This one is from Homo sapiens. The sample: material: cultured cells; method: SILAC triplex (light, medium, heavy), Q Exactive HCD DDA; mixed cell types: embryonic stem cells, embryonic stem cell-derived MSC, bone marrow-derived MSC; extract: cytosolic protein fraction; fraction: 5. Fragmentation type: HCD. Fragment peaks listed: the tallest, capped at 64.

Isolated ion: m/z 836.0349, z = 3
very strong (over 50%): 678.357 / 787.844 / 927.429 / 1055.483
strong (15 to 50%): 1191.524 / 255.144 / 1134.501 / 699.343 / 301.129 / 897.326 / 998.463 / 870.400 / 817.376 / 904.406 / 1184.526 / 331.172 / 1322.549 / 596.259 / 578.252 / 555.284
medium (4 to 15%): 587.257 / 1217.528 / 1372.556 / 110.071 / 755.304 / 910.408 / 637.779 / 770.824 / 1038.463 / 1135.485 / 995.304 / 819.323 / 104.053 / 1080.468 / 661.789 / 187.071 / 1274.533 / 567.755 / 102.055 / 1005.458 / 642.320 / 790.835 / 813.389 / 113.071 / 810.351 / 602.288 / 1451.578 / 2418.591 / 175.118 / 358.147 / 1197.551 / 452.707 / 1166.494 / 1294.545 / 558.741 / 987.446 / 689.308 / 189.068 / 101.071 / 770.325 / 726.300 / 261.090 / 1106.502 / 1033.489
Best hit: SSRPSSSQSTEGMEGAGGNGSSNVHV
Posterior probability: 99%
Could also be: n/a
Modifications: none
Elemental formula: C96H156N34O43S
Bonds covered: 19 of 25
Protein: Polycystin-2 (PKD2, Q13563)
Protein positions: 943-968
Stretches of unproven order: P4-S6, S22-V24, H25-V26
Matched peaks: y2+ 255.144, y5+ 555.284, y6+ 642.320, y7+ 699.343, y8+ 813.389, y9+ 870.400, y10+ 927.429, y11+ 998.463, y12+ 1055.483, y13+ 1184.526, y24++ 1166.494, b3+ 331.172, b6+ 602.288, b7+ 689.308, b8+ 817.376, b9+ 904.406, b9++ 452.707, b10+ 1005.458, b11+ 1134.501, b11++ 567.755, b12+ 1191.524, b12++ 596.259, b13+ 1322.549, b13++ 661.789, b14+ 1451.578, b14++ 726.300, y10-NH3+ 910.408, y12-NH3+ 1038.463, b10-H2O+ 987.446, b11-H2O++ 558.741, b12-H2O++ 587.257, a11+ 1106.502, internal EG 187.071, internal GM 189.068, internal ME 261.090, immonium Q 101.071, immonium E 102.055, immonium M 104.053, immonium H 110.071